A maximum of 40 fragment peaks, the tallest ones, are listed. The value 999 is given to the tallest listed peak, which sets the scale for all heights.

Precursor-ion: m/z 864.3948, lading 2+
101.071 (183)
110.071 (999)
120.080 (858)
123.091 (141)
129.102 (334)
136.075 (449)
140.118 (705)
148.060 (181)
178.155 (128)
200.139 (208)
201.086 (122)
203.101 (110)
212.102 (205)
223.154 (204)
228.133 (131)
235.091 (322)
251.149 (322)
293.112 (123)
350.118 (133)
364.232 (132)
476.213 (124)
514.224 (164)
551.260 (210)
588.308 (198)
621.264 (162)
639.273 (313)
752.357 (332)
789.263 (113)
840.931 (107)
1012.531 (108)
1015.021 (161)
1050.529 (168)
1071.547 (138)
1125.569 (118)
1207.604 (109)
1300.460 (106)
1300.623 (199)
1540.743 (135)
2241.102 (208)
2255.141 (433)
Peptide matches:
1. EAFQYIIDNNGIDSE (secure)
Mods: none; Calculated monoisotopic mass: 1726.7686 Da; Backbone bonds with an ion: 7 of 14; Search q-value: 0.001; From protein: Cathepsin S (CTSS, P25326); Precursor neutral mass: 1726.775 Da; Stretches of unproven order: E1-A2, F3-Q4, I7-I12
What each peak is: 148.060 = y1, 235.091 = y2, 350.118 = y3, 201.086 = b2, 476.213 = b4, 639.273 = b5, 752.357 = b6, 621.264 = b5-H2O, 101.071 = Q immonium, 120.080 = F immonium, 136.075 = Y immonium

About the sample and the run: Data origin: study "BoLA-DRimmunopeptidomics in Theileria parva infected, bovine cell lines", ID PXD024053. Source species: Bos taurus. Immunopeptidomics of Theileria parva-infected bovine lymphocyte cell lines with defined BoLA genotypes, to identify parasite peptides presented by BoLA-I and BoLA-DR as candidate T-cell antigens. These runs hold BoLA-DR (ILA-21) eluted peptides from individual cell lines, split into pooled odd and even HPLC fractions. Enzyme field: none; sample not digested.